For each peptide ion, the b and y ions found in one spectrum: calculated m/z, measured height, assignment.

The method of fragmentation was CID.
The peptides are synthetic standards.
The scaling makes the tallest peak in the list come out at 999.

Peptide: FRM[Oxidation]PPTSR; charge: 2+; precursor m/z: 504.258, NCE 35
175.119 | 196 = y1
262.151 | 107 = y2
274.636 | 18 = b4²⁺
279.156 | 36 = y5²⁺
304.177 | 482 = b2
352.673 | 71 = y6²⁺
363.199 | 36 = y3
373.686 | 18 = b6²⁺
417.202 | 89 = b7²⁺
430.724 | 107 = y7²⁺
451.212 | 518 = b3
460.251 | 161 = y4
548.265 | 36 = b4
557.304 | 999 = y5
645.318 | 36 = b5
704.340 | 714 = y6
746.365 | 143 = b6
833.397 | 232 = b7

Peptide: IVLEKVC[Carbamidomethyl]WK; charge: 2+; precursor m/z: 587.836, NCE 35
213.160 | 170 = b2
326.244 | 70 = b3
333.192 | 100 = y2
341.729 | 50 = b6²⁺
360.697 | 40 = y5²⁺
425.218 | 40 = y6²⁺
455.286 | 100 = b4
481.760 | 999 = y7²⁺
493.223 | 220 = y3
514.784 | 40 = b8²⁺
531.294 | 450 = y8²⁺
592.291 | 40 = y4
682.450 | 130 = b6
720.386 | 320 = y5
842.480 | 110 = b7
849.429 | 390 = y6
962.513 | 899 = y7
1028.560 | 110 = b8
1061.581 | 20 = y8

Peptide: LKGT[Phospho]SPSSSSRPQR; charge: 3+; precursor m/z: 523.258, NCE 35
175.119 | 10 = y1
242.186 | 150 = b2
299.208 | 20 = b3
322.185 | 10 = y5²⁺
365.701 | 40 = y6²⁺
400.230 | 40 = y3
452.733 | 370 = y8²⁺
480.222 | 100 = b4
501.260 | 360 = y9²⁺
506.721 | 20 = b10²⁺
544.776 | 999 = y10²⁺
567.254 | 10 = b5
584.772 | 20 = b11²⁺
664.307 | 170 = b6
697.327 | 10 = b13²⁺
727.841 | 20 = y13²⁺

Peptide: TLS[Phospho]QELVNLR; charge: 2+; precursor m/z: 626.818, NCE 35
215.139 | 140 = b2
288.203 | 150 = y2
372.224 | 10 = y6²⁺
382.137 | 50 = b3
402.246 | 999 = y3
436.253 | 20 = y7²⁺
501.314 | 609 = y4
510.196 | 50 = b4
519.753 | 130 = y8²⁺
576.295 | 40 = y9²⁺
614.398 | 350 = y5
639.239 | 70 = b5
743.441 | 230 = y6
752.323 | 80 = b6
851.391 | 140 = b7
871.500 | 100 = y7
965.434 | 30 = b8
1038.498 | 470 = y8
1078.518 | 40 = b9

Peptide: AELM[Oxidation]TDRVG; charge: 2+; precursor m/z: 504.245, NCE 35
175.108 | 70 = y2
201.087 | 180 = b2
314.171 | 100 = b3
331.209 | 70 = y3
347.663 | 20 = y6²⁺
404.205 | 999 = y7²⁺
417.195 | 110 = b7²⁺
446.236 | 130 = y4
461.206 | 170 = b4
466.729 | 639 = b8²⁺
468.726 | 50 = y8²⁺
547.283 | 330 = y5
562.254 | 40 = b5
677.281 | 40 = b6
694.319 | 260 = y6
807.403 | 210 = y7
833.382 | 230 = b7

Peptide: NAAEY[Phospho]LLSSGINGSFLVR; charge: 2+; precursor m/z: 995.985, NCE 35
387.271 | 110 = y3
525.291 | 20 = y10²⁺
534.340 | 290 = y4
621.372 | 160 = y5
625.349 | 20 = y12²⁺
629.197 | 90 = b5
678.393 | 490 = y6
681.891 | 20 = y13²⁺
742.281 | 300 = b6
792.436 | 989 = y7
803.405 | 40 = y14²⁺
855.365 | 519 = b7
867.927 | 170 = y15²⁺
903.445 | 70 = y16²⁺
905.520 | 150 = y8
938.964 | 40 = y17²⁺
942.397 | 300 = b8
962.542 | 899 = y9
1029.429 | 90 = b9
1049.574 | 639 = y10
1086.450 | 60 = b10
1136.606 | 999 = y11
1199.534 | 370 = b11
1249.690 | 260 = y12
1313.577 | 130 = b12
1362.774 | 110 = y13
1370.599 | 50 = b13
1457.631 | 90 = b14
1604.699 | 50 = b15
1605.804 | 50 = y14
1717.783 | 60 = b16
1734.846 | 20 = y15
1816.852 | 110 = b17

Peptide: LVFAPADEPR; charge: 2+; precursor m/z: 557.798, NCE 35
213.160 | 200 = b2
272.172 | 50 = y2
342.669 | 230 = y6²⁺
360.228 | 200 = b3
401.214 | 40 = y3
431.265 | 460 = b4
451.722 | 470 = y8²⁺
501.256 | 70 = y9²⁺
516.241 | 20 = y4
528.318 | 10 = b5
587.278 | 20 = y5
599.355 | 10 = b6
684.331 | 999 = y6
714.382 | 20 = b7
755.368 | 230 = y7
843.425 | 50 = b8
902.437 | 859 = y8
1001.505 | 20 = y9

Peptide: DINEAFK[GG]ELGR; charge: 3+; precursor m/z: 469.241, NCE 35
175.119 | 20 = y1
229.118 | 110 = b2
232.140 | 100 = y2
343.161 | 20 = b3
345.224 | 100 = y3
358.706 | 210 = y5²⁺
432.240 | 120 = y6²⁺
474.267 | 60 = y4
531.249 | 40 = b8²⁺
532.280 | 80 = y8²⁺
543.241 | 30 = b5
587.791 | 50 = b9²⁺
589.302 | 999 = y9²⁺
645.844 | 20 = y10²⁺
690.309 | 50 = b6
716.405 | 20 = y5
934.510 | 10 = y7

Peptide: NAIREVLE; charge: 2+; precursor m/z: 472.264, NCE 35
148.060 | 310 = y1
186.087 | 170 = b2
261.145 | 529 = y2
299.171 | 250 = b3
323.182 | 30 = y5²⁺
342.195 | 100 = b6²⁺
360.213 | 20 = y3
398.737 | 350 = b7²⁺
415.243 | 90 = y7²⁺
455.272 | 130 = b4
489.255 | 30 = y4
584.315 | 40 = b5
645.357 | 430 = y5
683.383 | 819 = b6
758.441 | 539 = y6
796.468 | 999 = b7
829.478 | 10 = y7

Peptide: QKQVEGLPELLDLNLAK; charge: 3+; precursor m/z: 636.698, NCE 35
218.150 | 20 = y2
331.234 | 20 = y3
392.222 | 70 = b7²⁺
393.740 | 10 = y7²⁺
440.748 | 20 = b8²⁺
445.277 | 70 = y4
450.282 | 20 = y8²⁺
484.288 | 10 = b4
505.269 | 70 = b9²⁺
558.361 | 70 = y5
561.811 | 210 = b10²⁺
563.329 | 999 = y10²⁺
613.330 | 20 = b5
618.353 | 270 = b11²⁺
619.871 | 40 = y11²⁺
673.388 | 290 = y6
675.867 | 80 = b12²⁺
712.903 | 20 = y13²⁺
732.409 | 60 = b13²⁺
783.436 | 340 = b7
786.472 | 280 = y7
789.430 | 40 = b14²⁺
826.467 | 20 = y15²⁺
845.972 | 60 = b15²⁺
881.491 | 90 = b16²⁺
899.556 | 80 = y8
1009.531 | 10 = b9
1028.599 | 30 = y9
1125.651 | 120 = y10

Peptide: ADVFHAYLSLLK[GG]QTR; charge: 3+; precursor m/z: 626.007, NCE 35
187.071 | 10 = b2
276.167 | 130 = y2
286.140 | 60 = b3
323.685 | 130 = y4²⁺
380.227 | 330 = y5²⁺
402.687 | 10 = b7²⁺
404.225 | 549 = y3
433.208 | 20 = b4
436.769 | 240 = y6²⁺
459.229 | 30 = b8²⁺
480.285 | 180 = y7²⁺
502.745 | 60 = b9²⁺
536.827 | 150 = y8²⁺
559.287 | 190 = b10²⁺
570.267 | 70 = b5
615.830 | 50 = b11²⁺
618.359 | 20 = y9²⁺
641.304 | 60 = b6
646.363 | 999 = y4
653.878 | 50 = y10²⁺
722.407 | 350 = y11²⁺
736.898 | 200 = b12²⁺
759.447 | 569 = y5
795.941 | 310 = y12²⁺
800.928 | 80 = b13²⁺
804.367 | 150 = b7
845.475 | 160 = y13²⁺
851.452 | 70 = b14²⁺
872.531 | 120 = y6
902.989 | 30 = y14²⁺
917.452 | 180 = b8
959.563 | 100 = y7
1004.484 | 180 = b9
1072.647 | 10 = y8
1117.568 | 140 = b10
1230.652 | 120 = b11
1235.711 | 10 = y9

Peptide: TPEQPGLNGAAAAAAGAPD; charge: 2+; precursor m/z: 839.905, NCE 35
302.135 | 23 = y3
328.150 | 23 = b3
359.156 | 57 = y4
430.193 | 68 = y5
456.209 | 68 = b4
501.230 | 68 = y6
572.267 | 45 = y7
610.283 | 148 = b6
643.305 | 68 = y8
714.342 | 45 = y9
723.367 | 79 = b7
785.379 | 57 = y10
894.432 | 11 = b9
956.443 | 57 = y12
965.469 | 45 = b10
1036.506 | 68 = b11
1069.527 | 11 = y13
1107.543 | 91 = b12
1178.580 | 125 = b13
1223.601 | 114 = y15
1249.617 | 114 = b14
1320.654 | 125 = b15
1351.660 | 23 = y16
1377.676 | 57 = b16
1448.713 | 999 = b17